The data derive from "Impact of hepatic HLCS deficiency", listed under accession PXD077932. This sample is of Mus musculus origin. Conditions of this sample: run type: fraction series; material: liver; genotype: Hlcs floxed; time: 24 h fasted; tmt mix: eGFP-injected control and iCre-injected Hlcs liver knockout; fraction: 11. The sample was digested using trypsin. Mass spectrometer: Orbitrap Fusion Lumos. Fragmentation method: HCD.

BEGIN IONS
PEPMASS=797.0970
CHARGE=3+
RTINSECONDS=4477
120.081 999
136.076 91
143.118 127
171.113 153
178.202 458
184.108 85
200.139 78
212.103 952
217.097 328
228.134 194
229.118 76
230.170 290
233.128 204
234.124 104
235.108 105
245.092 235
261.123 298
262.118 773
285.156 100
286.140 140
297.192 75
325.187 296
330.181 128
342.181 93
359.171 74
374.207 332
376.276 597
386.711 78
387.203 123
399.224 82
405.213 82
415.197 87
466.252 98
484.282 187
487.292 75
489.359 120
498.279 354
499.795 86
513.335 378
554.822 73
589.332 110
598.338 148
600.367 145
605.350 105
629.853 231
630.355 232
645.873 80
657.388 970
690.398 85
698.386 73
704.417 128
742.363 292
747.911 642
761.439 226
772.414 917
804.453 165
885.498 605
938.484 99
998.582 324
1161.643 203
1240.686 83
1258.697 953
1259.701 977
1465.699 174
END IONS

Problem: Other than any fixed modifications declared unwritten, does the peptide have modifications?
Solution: The answer is yes: a TMT 6/10/11-plex tag on K19.

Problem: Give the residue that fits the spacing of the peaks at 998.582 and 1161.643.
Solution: The residue matching the gap of 163.061 is tyrosine (Y), residue mass 163.063.

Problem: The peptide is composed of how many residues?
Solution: It has 19 residues.

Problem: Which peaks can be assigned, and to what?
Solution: {"120.081": "imm. F", "136.076": "imm. Y", "143.118": "internal LG-CO", "171.113": "internal LG", "184.108": "internal PN-CO", "200.139": "internal NL-CO", "212.103": "internal PN", "228.134": "internal NL", "229.118": "internal LD", "230.170": "cleaved tag", "233.128": "internal PY-CO", "234.124": "a2", "245.092": "b2-NH3", "261.123": "internal PY", "262.118": "b2", "285.156": "internal NLG", "286.140": "internal GLD", "325.187": "internal PNL", "359.171": "internal FPN", "374.207": "internal LPY", "376.276": "y1", "386.711": "y5²⁺", "399.224": "internal LGLD", "415.197": "b4-NH3", "487.292": "internal LPYL", "499.795": "y7²⁺", "513.335": "y2", "600.367": "y3", "629.853": "y9²⁺", "630.355": "y9²⁺+i", "657.388": "y4", "698.386": "internal PNLPYL", "772.414": "y5", "885.498": "y6", "998.582": "y7", "1161.643": "y8", "1240.686": "y9-H2O", "1258.697": "y9", "1259.701": "y9+i"}

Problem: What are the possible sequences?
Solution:
1. FNLGLDFPNLPYLIDGSHK[TMT6plex]: 0.99

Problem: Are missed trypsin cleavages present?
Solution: No missed cleavages.

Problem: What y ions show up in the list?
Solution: y1, y2, y3, y4, y5, y6, y7, y8 and y9.

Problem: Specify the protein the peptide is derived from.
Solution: Glutathione S-transferase Mu 3 (Gstm3, P19639), residues 51 to 69.

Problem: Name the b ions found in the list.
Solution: b2.